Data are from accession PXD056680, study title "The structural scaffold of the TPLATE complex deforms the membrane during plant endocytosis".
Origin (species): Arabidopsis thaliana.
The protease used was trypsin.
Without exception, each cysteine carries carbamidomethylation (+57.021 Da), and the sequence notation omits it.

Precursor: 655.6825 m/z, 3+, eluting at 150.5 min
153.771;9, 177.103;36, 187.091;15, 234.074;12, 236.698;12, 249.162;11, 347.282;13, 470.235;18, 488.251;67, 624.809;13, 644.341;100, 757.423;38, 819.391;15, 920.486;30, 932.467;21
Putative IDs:
1. FASGVLDELLYLGVPSER, 0.90
Modifications: none | Chemical formula: C90H141N21O28 | Calculated monoisotopic mass: 1964.0255 Da | Precursor mass error: +0.1 ppm | Share of listed intensity explained: 71% | Backbone bonds with an ion: 6 of 17 | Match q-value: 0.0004 | Precursor neutral mass: 1964.026 Da
Peaks accounted for: y4 (488.251), y6 +GV (644.341), y7 +L (757.423), y8 +Y (920.486), b8 (819.391), b9 +L (932.467), y4-H2O (470.235)